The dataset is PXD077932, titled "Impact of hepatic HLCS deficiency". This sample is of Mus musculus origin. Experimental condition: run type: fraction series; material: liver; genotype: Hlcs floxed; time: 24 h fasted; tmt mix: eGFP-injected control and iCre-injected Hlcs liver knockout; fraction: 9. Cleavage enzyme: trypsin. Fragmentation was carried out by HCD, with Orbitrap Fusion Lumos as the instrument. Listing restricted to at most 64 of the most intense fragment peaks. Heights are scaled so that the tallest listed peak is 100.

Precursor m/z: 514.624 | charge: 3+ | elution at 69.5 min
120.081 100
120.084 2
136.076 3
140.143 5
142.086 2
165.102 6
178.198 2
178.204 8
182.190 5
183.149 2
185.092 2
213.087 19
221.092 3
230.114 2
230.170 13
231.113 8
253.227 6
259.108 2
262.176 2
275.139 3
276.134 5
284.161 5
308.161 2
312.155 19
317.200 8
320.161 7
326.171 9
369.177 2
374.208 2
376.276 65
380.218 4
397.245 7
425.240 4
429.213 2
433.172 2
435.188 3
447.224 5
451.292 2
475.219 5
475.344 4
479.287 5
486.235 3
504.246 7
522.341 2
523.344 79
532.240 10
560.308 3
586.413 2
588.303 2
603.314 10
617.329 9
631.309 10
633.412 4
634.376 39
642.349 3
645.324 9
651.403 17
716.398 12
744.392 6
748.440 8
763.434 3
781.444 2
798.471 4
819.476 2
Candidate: LPDVYGVFQFK[TMT6plex] (prob. 0.99)
Monoisotopic mass: 1540.8493 Da | Intensity explained: 78% | From protein: Dolichyl-diphosphooligosaccharide--protein glycosyltransferase 48 kDa subunit (Ddost, O54734) | Protein positions: 366-376
Identified fragments:
F immonium	120.081
Y immonium	136.076
a2	183.149
int(PD-CO)	185.092
int(PD)	213.087
int(YG)	221.092
whole tag	230.170
y2++	262.176
int(FQ)	276.134
b3-H2O	308.161
int(PDV)	312.155
int(VYG)	320.161
b3	326.171
y1	376.276
a4	397.245
b4	425.240
int(DVYG)	435.188
int(PDVY)	475.219
y2	523.344
int(PDVYG)	532.240
a5	560.308
b5	588.303
a6	617.329
int(PDVYGV)	631.309
y3-NH3	634.376
b6	645.324
y3	651.403
a7	716.398
b7	744.392
y4-NH3	781.444
y4	798.471